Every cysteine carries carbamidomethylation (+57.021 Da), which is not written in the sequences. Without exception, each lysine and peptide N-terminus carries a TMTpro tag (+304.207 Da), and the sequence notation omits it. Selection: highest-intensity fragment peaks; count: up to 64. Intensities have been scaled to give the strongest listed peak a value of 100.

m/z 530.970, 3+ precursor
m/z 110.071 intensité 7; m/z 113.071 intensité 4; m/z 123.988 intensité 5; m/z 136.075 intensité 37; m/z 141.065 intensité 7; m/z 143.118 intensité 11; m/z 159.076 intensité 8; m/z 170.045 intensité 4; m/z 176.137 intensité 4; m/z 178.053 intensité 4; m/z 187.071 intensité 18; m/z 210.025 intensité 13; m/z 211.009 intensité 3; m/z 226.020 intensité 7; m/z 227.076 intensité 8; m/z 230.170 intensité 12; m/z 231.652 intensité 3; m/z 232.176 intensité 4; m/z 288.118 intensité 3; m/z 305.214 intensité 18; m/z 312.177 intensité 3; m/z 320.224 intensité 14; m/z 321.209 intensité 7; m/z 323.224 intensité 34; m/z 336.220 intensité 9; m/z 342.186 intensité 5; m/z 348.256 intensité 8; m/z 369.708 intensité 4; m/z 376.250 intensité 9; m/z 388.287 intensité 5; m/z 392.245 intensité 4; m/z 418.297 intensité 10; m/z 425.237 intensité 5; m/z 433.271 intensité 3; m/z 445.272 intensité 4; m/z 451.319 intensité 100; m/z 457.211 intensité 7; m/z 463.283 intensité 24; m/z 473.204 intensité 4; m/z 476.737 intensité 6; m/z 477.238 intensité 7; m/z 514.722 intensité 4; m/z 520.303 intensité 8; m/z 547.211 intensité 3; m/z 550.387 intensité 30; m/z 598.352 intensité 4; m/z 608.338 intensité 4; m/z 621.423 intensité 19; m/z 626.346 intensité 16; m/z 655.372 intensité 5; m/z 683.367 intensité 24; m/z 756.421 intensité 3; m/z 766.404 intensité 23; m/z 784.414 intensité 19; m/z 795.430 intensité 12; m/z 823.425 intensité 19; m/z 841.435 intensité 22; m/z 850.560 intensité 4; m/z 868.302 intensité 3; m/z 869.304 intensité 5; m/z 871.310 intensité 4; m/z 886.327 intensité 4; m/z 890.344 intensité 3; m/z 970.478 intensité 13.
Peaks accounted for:
136.075  imm. Y
141.065  internal-GT-H2O
159.076  internal-GT
187.071  internal-GE
288.118  internal-TGE
305.214  tag ion
348.256  a1
376.250  b1
445.272  b2-H2O
451.319  y1
463.283  b2
550.387  y2
598.352  a3
621.423  y3
626.346  b3
655.372  a4
683.367  b4
756.421  a5
766.404  b5-H2O
784.414  b5
823.425  b6-H2O
841.435  b6
970.478  b7
Proposed sequence: ASYGTGEAVK (99%)
PTMs: only the fixed ones; Elemental formula: C58[13C]14H117N13[15N]4O22; Explained intensity: 62%; Neutral mass: 1589.888 Da; Order not fixed by the main ion series: none

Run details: For digestion, trypsin was used. Instrument of acquisition: Orbitrap Exploris 480. Fragment peaks have been charge-reduced to 1+ wherever their charge could be determined.